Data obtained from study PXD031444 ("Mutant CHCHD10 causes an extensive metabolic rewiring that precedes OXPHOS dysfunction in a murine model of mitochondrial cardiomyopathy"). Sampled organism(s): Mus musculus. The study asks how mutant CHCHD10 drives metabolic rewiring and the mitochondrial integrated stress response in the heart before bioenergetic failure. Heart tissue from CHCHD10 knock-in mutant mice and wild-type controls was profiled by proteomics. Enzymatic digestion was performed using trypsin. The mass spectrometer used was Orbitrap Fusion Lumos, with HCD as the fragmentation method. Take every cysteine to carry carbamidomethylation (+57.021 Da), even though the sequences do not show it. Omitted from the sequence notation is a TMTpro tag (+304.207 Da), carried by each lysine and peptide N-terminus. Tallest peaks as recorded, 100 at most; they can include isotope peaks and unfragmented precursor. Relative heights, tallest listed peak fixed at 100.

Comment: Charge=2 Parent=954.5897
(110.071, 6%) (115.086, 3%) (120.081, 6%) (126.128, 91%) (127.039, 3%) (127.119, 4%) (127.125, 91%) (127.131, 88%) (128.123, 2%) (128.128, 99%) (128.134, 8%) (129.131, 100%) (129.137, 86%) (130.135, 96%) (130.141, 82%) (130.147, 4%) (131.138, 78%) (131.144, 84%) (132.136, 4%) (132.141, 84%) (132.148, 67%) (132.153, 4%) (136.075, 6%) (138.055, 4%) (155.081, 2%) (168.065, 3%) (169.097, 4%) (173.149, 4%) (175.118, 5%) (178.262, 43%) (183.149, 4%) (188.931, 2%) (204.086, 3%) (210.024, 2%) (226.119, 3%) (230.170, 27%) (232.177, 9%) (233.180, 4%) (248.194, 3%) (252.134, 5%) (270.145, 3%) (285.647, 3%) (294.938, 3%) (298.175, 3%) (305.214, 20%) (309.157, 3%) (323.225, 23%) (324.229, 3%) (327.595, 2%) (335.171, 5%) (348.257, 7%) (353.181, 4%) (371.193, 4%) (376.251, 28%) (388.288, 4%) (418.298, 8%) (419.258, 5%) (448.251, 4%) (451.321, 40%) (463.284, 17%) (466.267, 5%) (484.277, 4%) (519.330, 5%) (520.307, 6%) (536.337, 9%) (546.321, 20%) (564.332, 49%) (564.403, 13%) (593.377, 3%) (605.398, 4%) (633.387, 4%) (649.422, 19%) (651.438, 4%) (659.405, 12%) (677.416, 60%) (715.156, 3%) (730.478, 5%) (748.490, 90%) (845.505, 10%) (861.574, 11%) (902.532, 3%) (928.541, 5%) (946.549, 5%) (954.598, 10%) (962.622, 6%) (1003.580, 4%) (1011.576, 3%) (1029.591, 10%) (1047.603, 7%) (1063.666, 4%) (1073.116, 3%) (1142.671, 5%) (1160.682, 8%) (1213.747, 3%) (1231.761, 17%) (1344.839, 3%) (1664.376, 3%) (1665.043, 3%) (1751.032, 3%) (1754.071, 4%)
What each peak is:
451.32  y1 +K
564.40  y2 +L
651.44  y3 +S
748.49  y4 +P
861.57  y5 +L
962.62  y6 +T
1063.67  y7 +T
1231.76  y9 +PA
1344.84  y10 +L
376.25  b1 +A
463.28  b2 +S
564.33  b3 +T
677.42  b4 +L
845.51  b6 +PA
946.55  b7 +T
1047.60  b8 +T
1160.68  b9 +L
730.48  y4-H2O
1213.75  y9-H2O
546.32  b3-H2O
659.41  b4-H2O
928.54  b7-H2O
1029.59  b8-H2O
1142.67  b9-H2O
348.26  a1
536.34  a3
649.42  a4
169.10  int PA
252.13  int PAT-H2O
270.15  int PAT
298.18  int LPS
371.19  int PATT
484.28  int PATTL
305.21  intact tag
126.13  tag reporter
127.12  tag reporter
127.13  tag reporter
127.13  tag reporter
128.12  tag reporter
128.13  tag reporter
128.13  tag reporter
129.13  tag reporter
129.14  tag reporter
130.14  tag reporter
130.14  tag reporter
130.15  tag reporter
131.14  tag reporter
131.14  tag reporter
132.14  tag reporter
132.14  tag reporter
132.15  tag reporter
132.15  tag reporter
Leading candidate: ASTLPATTLPSLK
Match confidence: 0.99
Modified residues: only the fixed ones; Formula: C74[13C]14H152N16[15N]4O25; Matched intensity: 85%; Bonds covered: 11 of 12; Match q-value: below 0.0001; From protein: Nascent polypeptide-associated complex subunit alpha, muscle-specific form (Naca, P70670); Organism: Mus musculus; Observed mass: 1907.165 Da